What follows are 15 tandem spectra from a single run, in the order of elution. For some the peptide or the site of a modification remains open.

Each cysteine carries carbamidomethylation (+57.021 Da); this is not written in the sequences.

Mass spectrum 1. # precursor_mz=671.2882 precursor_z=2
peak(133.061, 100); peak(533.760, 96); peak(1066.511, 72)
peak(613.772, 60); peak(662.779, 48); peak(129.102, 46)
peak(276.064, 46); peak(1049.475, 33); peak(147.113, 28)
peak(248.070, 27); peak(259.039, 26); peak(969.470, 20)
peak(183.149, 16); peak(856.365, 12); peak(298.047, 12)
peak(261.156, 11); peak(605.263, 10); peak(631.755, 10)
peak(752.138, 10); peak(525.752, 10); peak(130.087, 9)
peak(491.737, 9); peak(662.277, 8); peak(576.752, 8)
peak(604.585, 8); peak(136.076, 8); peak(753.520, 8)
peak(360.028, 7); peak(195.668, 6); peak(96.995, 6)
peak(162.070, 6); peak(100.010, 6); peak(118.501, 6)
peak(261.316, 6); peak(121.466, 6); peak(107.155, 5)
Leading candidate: DCPLNTEAASNK and a sodium ion in place of a proton (+21.982 Da), position not fixed by the fragments
Confidence: 90%
Other contenders: none
Marked peaks: 129.10 is y1-H2O, 130.09 is y1-NH3, 147.11 is y1, 248.07 is a2, 261.16 is y2, 276.06 is b2, 533.76 is y10²⁺, 605.26 is y11-NH3²⁺, 613.77 is y11²⁺, 662.28 is precursor-H2O²⁺, 662.78 is precursor-NH3²⁺, 856.37 is y8, 969.47 is y9, 1049.48 is y10-NH3, 1066.51 is y10

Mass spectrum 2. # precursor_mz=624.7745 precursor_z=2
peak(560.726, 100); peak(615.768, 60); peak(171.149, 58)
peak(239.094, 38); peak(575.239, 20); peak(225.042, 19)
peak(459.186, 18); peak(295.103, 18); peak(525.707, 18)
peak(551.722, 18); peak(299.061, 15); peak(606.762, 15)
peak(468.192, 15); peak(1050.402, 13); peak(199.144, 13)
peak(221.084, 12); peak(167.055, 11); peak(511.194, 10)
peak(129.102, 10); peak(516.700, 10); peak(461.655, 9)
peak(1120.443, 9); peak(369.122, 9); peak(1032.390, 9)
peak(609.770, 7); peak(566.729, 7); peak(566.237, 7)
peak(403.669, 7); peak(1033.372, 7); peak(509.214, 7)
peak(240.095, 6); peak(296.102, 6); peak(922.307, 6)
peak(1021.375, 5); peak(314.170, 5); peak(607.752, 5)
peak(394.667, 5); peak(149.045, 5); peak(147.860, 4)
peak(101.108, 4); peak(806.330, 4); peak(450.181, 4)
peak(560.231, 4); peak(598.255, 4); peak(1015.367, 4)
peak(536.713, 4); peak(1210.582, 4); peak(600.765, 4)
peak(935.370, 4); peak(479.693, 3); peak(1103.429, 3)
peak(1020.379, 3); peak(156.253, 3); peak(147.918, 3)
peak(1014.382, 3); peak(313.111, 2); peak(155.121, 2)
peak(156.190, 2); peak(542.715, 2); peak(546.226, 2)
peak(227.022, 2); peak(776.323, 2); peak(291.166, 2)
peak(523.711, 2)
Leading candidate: unknown

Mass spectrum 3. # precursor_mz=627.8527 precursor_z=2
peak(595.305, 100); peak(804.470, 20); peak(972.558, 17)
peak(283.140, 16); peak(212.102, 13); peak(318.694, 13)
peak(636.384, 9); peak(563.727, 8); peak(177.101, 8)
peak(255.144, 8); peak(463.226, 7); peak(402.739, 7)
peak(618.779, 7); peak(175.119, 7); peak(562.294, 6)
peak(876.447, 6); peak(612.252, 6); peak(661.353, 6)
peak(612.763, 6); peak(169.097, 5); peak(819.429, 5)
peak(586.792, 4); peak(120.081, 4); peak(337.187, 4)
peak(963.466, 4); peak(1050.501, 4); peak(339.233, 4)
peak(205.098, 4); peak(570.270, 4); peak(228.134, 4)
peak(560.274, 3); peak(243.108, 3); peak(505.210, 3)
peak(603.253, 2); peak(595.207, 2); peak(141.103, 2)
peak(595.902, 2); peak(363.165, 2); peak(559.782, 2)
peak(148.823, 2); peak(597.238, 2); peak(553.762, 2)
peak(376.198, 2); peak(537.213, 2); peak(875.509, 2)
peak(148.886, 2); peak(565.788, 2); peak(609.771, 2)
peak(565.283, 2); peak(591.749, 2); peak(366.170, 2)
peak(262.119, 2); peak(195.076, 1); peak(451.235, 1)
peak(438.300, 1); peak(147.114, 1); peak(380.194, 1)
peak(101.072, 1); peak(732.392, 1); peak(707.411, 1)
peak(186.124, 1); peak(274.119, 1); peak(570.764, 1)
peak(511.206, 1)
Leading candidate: [Delta:H(2)C(2)]-QGAPAPAPPPAVR
Confidence: 90%
Other contenders: none
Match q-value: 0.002; Order taken from the database: Q1-G2, P8-V12
Marked peaks: 101.07 is Imm-Q, 175.12 is y1, 195.08 is b2-NH3, 212.10 is b2, 255.14 is a3, 283.14 is b3, 318.69 is y6²⁺, 337.19 is APAP internal, 363.17 is b4-NH3, 380.19 is b4, 402.74 is y8²⁺, 451.24 is b5, 636.38 is y6, 707.41 is y7, 804.47 is y8, 875.51 is y9, 972.56 is y10

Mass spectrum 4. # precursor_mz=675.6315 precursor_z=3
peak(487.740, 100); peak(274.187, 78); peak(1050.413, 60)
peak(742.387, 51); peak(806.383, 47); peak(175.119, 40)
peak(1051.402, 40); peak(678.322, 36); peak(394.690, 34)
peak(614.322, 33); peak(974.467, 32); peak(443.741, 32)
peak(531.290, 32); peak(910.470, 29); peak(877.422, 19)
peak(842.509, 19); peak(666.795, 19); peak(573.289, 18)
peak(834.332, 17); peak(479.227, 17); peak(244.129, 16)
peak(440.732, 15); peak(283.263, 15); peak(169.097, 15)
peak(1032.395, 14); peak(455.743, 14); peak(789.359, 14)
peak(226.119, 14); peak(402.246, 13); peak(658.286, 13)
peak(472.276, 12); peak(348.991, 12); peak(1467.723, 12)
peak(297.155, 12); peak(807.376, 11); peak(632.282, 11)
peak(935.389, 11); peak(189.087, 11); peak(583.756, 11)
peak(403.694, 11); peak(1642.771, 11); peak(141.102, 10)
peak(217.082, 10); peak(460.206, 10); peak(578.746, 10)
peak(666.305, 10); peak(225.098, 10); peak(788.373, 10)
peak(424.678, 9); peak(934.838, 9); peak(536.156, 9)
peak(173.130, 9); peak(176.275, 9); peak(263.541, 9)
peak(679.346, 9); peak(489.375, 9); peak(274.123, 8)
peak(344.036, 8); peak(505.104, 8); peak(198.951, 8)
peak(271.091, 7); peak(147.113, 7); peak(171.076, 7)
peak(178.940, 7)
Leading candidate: TDDKICDSDPAQM[Oxidation]ENIR selected as M+1
Confidence: 99%
Other contenders: none
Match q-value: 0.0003; Order taken from the database: T1-D2, D3-K4, C6-D7, N15-I16
Marked peaks: 141.10 is PA-CO internal, 169.10 is PA internal, 175.12 is y1, 189.09 is a2, 217.08 is b2, 244.13 is DK internal, 274.12 is IC internal, 297.16 is PAQ internal, 394.69 is y6-H2O²⁺, 402.25 is y3, 403.69 is y6²⁺, 424.68 is b7²⁺, 455.74 is y8-CH4SO²⁺, 460.21 is b4, 479.23 is y8-NH3²⁺, 487.74 is y8²⁺, 531.29 is y4, 573.29 is b5, 678.32 is y5, 742.39 is y6-CH4SO, 788.37 is y6-H2O, 789.36 is y6-NH3, 806.38 is y6, 877.42 is y7, 910.47 is y8-CH4SO, 935.39 is b8, 974.47 is y8, 1032.40 is b9-H2O, 1050.41 is b9

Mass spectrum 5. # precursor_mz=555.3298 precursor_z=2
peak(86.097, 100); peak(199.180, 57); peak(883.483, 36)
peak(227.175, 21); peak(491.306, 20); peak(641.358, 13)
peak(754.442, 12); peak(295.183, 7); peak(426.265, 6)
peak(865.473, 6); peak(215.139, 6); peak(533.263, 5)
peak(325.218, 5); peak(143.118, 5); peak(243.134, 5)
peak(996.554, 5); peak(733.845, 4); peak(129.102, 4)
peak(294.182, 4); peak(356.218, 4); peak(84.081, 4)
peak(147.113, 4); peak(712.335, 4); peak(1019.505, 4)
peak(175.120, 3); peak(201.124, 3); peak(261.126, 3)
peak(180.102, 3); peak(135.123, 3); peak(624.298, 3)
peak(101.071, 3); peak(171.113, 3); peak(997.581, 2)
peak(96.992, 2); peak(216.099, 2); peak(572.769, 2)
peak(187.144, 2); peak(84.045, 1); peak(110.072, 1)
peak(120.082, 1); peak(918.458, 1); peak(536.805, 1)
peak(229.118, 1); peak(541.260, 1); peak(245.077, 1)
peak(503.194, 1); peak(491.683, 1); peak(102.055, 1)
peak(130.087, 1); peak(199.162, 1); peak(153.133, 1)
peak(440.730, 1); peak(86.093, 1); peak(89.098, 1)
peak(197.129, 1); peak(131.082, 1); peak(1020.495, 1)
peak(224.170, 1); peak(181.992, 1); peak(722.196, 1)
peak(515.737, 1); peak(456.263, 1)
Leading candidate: IIELSQTTAK[Label:13C(6)]
Confidence: 99%
Other contenders: none
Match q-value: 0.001; Order taken from the database: S5-Q6
Marked peaks: 84.05 is Imm-E-H2O, 86.10 is Imm-L/I, 101.07 is Imm-Q, 102.06 is Imm-E, 135.12 is y1-H2O, 153.13 is y1, 199.18 is a2, 201.12 is LS internal, 215.14 is IE-CO internal, 216.10 is SQ internal, 224.17 is y2, 227.18 is b2, 243.13 is IE internal, 325.22 is y3, 356.22 is b3, 426.27 is y4, 641.36 is y6, 754.44 is y7, 865.47 is y8-H2O, 883.48 is y8

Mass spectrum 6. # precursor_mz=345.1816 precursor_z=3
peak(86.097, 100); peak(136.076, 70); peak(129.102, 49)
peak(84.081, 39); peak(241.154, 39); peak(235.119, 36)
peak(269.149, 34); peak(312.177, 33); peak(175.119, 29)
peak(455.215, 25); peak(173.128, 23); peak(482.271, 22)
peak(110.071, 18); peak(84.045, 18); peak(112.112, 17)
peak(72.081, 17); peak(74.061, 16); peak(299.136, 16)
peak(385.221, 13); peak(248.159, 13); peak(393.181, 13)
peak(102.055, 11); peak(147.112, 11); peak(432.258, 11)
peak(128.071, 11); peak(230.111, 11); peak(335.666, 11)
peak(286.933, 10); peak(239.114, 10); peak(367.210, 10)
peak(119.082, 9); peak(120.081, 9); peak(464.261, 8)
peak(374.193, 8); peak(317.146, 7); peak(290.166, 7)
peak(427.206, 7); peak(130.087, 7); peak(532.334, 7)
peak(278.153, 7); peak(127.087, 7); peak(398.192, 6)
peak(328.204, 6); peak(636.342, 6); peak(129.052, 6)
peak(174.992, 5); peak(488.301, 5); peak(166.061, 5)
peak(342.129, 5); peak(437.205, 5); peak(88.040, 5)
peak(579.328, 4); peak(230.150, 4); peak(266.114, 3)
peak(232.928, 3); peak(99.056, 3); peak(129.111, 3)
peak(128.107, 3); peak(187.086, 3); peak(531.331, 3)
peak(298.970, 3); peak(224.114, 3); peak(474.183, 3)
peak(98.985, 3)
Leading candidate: [Delta:H(2)C(2)]-LEEGPPHTK
Confidence: 90%
Other contenders: none
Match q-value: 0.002; Order taken from the database: L1-E2
Marked peaks: 74.06 is y1²⁺, 84.05 is Imm-E-H2O, 84.08 is Imm-K-NH3, 86.10 is Imm-L/I, 102.06 is Imm-E, 110.07 is Imm-H, 112.11 is a1, 129.10 is y1-H2O, 130.09 is y1-NH3, 147.11 is y1, 230.15 is y2-H2O, 235.12 is PH internal, 239.11 is HT internal, 241.15 is a2, 248.16 is y2, 269.15 is b2, 290.17 is y5²⁺, 367.21 is y3-H2O, 374.19 is y7-H2O²⁺, 385.22 is y3, 398.19 is b3, 437.21 is b4-H2O, 455.22 is b4, 464.26 is y4-H2O, 482.27 is y4, 579.33 is y5, 636.34 is y6

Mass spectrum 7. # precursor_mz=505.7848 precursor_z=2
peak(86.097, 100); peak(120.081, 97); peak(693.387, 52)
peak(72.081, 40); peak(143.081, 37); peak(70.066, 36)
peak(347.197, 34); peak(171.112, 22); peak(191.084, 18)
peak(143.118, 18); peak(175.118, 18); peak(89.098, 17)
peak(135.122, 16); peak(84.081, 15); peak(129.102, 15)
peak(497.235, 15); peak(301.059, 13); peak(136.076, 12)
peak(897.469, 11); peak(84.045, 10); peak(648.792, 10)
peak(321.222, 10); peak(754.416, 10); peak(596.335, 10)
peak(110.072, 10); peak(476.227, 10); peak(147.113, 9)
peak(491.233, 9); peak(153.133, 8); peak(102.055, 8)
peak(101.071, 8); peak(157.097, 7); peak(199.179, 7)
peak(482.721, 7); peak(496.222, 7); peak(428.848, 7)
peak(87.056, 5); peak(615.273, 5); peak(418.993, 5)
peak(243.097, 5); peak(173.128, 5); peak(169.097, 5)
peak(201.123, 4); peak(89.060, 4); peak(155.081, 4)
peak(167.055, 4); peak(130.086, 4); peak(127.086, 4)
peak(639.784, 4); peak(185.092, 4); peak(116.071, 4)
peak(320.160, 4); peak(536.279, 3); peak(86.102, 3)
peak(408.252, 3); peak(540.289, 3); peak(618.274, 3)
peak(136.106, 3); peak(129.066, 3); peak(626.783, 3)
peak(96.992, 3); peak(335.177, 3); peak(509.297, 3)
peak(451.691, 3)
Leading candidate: IGFPSTSPAK[Label:13C(6)]
Confidence: 99%
Other contenders: none
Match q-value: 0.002; Order taken from the database: P8-A9
Marked peaks: 70.07 is Imm-P, 86.10 is Imm-L/I, 120.08 is Imm-F, 135.12 is y1-H2O, 136.11 is y1-NH3, 143.12 is a2, 153.13 is y1, 157.10 is PS-CO internal, 169.10 is PA internal, 171.11 is b2, 185.09 is PS internal, 321.22 is y3, 347.20 is y7²⁺, 408.25 is y4, 509.30 is y5, 596.34 is y6, 693.39 is y7, 897.47 is y9

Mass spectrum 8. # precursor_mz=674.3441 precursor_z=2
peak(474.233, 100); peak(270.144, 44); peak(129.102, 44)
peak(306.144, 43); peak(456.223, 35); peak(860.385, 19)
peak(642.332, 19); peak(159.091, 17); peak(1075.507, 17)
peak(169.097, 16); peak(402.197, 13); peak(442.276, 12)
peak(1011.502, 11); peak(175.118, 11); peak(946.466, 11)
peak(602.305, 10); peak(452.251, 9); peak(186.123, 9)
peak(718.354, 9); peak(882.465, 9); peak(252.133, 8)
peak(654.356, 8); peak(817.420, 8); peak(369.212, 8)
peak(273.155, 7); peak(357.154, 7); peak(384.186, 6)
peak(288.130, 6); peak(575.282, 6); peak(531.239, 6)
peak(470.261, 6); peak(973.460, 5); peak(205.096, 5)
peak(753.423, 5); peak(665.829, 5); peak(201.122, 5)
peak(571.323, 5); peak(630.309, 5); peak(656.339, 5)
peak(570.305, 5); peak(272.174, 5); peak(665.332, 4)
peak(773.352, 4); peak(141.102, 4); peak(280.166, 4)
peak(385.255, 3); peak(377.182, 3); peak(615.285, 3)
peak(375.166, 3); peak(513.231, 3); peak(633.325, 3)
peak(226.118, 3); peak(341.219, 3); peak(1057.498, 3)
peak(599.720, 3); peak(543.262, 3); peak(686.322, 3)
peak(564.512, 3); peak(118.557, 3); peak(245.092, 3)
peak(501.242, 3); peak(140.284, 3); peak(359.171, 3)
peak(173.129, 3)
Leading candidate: QMSVRSSEGIPR selected as M+1
Confidence: 80%
Other contenders: none
Marked peaks: 175.12 is y1, 272.17 is y2, 385.26 is y3, 442.28 is y4, 571.32 is y5, 602.31 is b5, 665.33 is precursor-NH3²⁺, 665.83 is precursor-NH3²⁺ 13C, 1057.50 is b10-H2O, 1075.51 is b10

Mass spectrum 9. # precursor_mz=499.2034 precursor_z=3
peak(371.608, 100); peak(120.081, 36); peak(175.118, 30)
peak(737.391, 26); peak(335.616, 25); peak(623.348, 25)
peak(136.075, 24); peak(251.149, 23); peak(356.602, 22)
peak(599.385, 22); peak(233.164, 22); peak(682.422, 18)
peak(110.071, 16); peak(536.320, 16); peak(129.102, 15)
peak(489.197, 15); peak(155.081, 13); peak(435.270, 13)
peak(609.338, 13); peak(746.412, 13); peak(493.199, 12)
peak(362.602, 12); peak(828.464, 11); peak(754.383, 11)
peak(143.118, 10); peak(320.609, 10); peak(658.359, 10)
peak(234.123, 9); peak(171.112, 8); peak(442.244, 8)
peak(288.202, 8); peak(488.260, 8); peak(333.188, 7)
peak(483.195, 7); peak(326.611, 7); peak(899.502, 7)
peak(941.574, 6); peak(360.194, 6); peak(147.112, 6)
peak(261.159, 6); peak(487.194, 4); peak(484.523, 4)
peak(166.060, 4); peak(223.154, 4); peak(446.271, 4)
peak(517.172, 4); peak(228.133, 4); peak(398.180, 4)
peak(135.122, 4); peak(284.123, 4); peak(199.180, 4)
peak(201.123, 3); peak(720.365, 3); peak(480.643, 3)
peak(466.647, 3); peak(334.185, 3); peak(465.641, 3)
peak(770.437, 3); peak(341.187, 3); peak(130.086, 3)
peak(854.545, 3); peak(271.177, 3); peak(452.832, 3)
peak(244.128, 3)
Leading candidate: SGSHGYDMSTFIR, carrying a calcium ion in place of two protons (+37.947 Da) at an undetermined site
Confidence: 90%
Other contenders: none
Marked peaks: 110.07 is Imm-H, 120.08 is Imm-F, 136.08 is Imm-Y, 175.12 is y1, 233.16 is FI-CO internal, 261.16 is FI internal, 271.18 is y2-NH3, 288.20 is y2, 362.60 is b7-H2O²⁺, 371.61 is b7²⁺, 435.27 is y3, 480.64 is b9²⁺, 493.20 is precursor-H2O³⁺, 536.32 is y4, 623.35 is y5, 754.38 is y6

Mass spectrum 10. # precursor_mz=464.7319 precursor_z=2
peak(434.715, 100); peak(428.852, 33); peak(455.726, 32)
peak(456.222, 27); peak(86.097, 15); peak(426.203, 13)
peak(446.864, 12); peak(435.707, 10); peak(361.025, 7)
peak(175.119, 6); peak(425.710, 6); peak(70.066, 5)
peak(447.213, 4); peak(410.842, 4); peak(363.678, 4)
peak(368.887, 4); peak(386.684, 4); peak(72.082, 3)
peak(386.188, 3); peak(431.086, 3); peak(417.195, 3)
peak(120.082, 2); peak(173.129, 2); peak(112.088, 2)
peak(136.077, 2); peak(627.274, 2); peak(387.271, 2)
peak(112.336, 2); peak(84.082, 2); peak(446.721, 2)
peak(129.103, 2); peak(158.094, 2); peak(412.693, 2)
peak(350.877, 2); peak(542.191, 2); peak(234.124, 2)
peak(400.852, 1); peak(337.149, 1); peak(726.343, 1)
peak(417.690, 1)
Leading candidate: no reliable match

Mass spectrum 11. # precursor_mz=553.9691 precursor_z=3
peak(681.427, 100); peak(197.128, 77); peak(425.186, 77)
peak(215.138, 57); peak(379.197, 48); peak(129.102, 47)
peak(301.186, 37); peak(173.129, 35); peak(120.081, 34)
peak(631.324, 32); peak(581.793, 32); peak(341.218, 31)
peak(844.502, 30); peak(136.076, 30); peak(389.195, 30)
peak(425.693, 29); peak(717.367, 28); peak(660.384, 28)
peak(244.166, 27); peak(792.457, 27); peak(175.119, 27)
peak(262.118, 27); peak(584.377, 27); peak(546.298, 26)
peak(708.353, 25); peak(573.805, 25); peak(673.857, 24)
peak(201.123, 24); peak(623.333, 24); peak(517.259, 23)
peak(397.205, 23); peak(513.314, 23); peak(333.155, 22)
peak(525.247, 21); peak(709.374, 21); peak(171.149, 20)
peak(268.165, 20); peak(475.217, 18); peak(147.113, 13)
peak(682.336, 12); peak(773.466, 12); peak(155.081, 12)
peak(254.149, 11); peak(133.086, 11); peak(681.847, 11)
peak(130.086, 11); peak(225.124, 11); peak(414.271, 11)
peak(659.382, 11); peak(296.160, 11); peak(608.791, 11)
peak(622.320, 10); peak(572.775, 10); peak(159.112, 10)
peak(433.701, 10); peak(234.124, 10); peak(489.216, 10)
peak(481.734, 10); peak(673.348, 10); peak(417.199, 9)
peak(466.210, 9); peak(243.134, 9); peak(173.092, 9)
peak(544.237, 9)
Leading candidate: ELATVLSDQPGLLGPK plus a sodium ion in place of a proton (+21.982 Da), site not determined
Confidence: 90%
Other contenders: none
Marked peaks: 129.10 is y1-H2O, 130.09 is y1-NH3, 147.11 is y1, 215.14 is a2, 225.12 is b2-H2O, 243.13 is b2, 244.17 is y2, 268.17 is PGL internal, 296.16 is b3-H2O, 301.19 is y3, 341.22 is y7²⁺, 397.21 is b4-H2O, 414.27 is y4, 517.26 is y10²⁺, 573.81 is y11²⁺, 584.38 is y6, 623.33 is y12²⁺, 673.86 is y13²⁺, 681.43 is y7, 709.37 is y14²⁺, 792.46 is y8-NH3

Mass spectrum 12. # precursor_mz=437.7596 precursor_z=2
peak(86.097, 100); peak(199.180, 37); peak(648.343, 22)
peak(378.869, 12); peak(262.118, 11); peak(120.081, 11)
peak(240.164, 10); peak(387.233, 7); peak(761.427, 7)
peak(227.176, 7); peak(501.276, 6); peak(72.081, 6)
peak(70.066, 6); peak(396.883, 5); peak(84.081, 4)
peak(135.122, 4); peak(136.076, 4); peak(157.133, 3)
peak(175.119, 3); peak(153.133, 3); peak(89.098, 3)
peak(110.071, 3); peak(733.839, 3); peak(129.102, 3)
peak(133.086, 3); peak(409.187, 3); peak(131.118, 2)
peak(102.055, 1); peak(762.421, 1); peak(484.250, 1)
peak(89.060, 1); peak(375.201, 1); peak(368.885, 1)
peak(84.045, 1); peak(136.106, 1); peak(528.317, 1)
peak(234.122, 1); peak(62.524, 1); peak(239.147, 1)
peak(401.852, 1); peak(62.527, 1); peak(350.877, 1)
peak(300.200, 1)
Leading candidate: LLFNFSK[Label:13C(6)]
Confidence: 99%
Other contenders: none
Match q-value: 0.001; Order taken from the database: none
Marked peaks: 86.10 is Imm-L/I, 120.08 is Imm-F, 135.12 is y1-H2O, 136.11 is y1-NH3, 153.13 is y1, 199.18 is a2, 227.18 is b2, 234.12 is FN-CO internal, 240.16 is y2, 262.12 is FN internal, 375.20 is LFN internal, 387.23 is y3, 409.19 is FNF internal, 484.25 is y4-NH3, 501.28 is y4, 648.34 is y5, 761.43 is y6

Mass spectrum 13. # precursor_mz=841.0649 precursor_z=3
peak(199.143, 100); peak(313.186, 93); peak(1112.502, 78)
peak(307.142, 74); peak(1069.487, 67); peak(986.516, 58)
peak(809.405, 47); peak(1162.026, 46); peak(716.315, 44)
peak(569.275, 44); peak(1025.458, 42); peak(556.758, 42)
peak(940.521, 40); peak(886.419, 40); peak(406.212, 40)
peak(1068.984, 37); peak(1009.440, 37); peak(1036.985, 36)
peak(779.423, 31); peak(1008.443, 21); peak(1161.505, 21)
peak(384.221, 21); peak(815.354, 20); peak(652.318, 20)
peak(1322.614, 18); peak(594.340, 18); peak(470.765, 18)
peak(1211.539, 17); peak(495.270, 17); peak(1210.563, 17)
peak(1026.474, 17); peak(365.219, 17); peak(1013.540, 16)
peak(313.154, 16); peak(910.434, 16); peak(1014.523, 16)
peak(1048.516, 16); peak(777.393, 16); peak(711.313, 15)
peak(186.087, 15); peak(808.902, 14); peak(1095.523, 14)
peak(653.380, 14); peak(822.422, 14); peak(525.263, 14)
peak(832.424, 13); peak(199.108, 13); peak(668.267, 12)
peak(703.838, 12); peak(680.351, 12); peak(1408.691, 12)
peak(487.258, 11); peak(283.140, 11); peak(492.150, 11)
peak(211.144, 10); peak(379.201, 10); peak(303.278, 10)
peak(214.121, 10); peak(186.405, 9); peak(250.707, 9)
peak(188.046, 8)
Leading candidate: VVNAPIFHVN[Deamidated]SDDPEAVM[Oxidation]YVCK
Confidence: 55%
Other contenders: VVNAPIFHVNSDDPEAVM[Oxidation]YVCK selected as M+1 (confidence 30%)
The 1 Da shift has two readings: isotope or deamidation.
Marked peaks, assuming the first: 186.09 is NA internal, 199.14 is b2, 211.14 is PI internal, 283.14 is NAP internal, 307.14 is y2, 313.19 is b3, 384.22 is b4, 406.21 is y3, 495.27 is PIFH internal, 556.76 is y9²⁺, 569.28 is y4, 594.34 is PIFHV internal, 716.32 is y5, 822.42 is y7-CH4SO, 886.42 is y7, 1048.52 is y9-CH4SO, 1069.49 is y18²⁺, 1112.50 is y9, 1162.03 is y20²⁺, 1211.54 is y21²⁺

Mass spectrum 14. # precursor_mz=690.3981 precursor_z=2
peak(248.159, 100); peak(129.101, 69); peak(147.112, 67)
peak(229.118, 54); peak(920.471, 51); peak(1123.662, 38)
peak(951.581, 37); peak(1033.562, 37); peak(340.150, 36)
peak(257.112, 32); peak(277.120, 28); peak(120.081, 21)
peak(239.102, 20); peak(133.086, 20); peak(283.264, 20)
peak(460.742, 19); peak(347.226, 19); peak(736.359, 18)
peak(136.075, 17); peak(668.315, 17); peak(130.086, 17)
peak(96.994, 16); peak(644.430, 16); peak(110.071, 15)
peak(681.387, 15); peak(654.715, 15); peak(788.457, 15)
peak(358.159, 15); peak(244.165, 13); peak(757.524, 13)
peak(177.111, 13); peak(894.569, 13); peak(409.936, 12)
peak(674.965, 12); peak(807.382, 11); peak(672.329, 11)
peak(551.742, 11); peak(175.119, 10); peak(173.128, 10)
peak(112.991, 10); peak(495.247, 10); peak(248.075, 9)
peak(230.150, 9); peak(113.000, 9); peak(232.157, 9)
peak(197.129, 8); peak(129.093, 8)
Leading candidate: [Delta:H(2)C(2)]-ETTAGHLALLVTK
Confidence: 90%
Other contenders: none
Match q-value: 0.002; Order taken from the database: E1-T2, A4-G5, H6-L7, A8-L9
Marked peaks: 110.07 is Imm-H, 129.10 is y1-H2O, 130.09 is y1-NH3, 147.11 is y1, 229.12 is a2, 230.15 is y2-H2O, 239.10 is b2-H2O, 248.16 is y2, 257.11 is b2, 340.15 is b3-H2O, 347.23 is y3, 358.16 is b3, 460.74 is b9²⁺, 644.43 is y6, 681.39 is precursor-H2O²⁺, 736.36 is b7, 894.57 is y8, 920.47 is b9, 1033.56 is b10

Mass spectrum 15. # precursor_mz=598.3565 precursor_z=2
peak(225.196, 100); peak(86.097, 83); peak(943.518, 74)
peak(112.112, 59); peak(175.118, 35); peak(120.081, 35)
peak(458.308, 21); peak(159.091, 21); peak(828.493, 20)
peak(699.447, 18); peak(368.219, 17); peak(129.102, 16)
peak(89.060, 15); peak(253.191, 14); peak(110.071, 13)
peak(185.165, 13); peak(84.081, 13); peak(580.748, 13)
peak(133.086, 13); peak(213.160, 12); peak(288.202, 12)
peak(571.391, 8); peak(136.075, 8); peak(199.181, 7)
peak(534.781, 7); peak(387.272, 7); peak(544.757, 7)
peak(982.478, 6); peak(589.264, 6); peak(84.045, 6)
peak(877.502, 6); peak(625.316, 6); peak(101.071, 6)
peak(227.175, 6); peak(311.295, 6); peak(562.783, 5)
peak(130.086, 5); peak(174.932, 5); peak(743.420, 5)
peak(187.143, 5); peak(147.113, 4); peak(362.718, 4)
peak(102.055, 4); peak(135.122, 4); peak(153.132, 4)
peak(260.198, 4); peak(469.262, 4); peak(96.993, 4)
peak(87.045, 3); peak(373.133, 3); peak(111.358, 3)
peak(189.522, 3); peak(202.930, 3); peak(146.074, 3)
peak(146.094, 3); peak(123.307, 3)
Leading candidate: [Delta:H(2)C(2)]-LLDEQLAVLR
Confidence: 85%
Other contenders: none
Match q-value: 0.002; Order taken from the database: L1-L2
Marked peaks: 84.05 is Imm-E-H2O, 86.10 is Imm-L/I, 101.07 is Imm-Q, 102.06 is Imm-E, 112.11 is a1, 175.12 is y1, 185.17 is VL-CO internal, 213.16 is VL internal, 225.20 is a2, 253.19 is b2, 288.20 is y2, 368.22 is b3, 373.13 is DEQ internal, 387.27 is y3, 458.31 is y4, 571.39 is y5, 625.32 is b5, 699.45 is y6, 828.49 is y7, 943.52 is y8

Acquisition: The sample is from Mus musculus. The study combines metabolic labelling of live mice with heavy lysine (K6) and proteomic profiling to measure protein turnover and abundance in brain and spinal cord. Mouse models of neurodegeneration (TgCRND8, App NL-F knockin, SOD1-G93A) at presymptomatic and symptomatic ages are compared with age-matched wild-type mice, and ageing wild-type mice are also compared. Mice fed 13C6-lysine diet for 6-8 days; tissue fractionated, proteins detergent-extracted, SDS-PAGE, 16 gel slices in-gel trypsin digested; nanoLC C18 120 min gradient, Q Exactive Plus DDA HCD; SILAM turnover and label-free quantification in MaxQuant. Experimental condition: medium: heavy lysine (13C6-lysine) diet. Proteins were cut into peptides with trypsin. Dissociation method: HCD.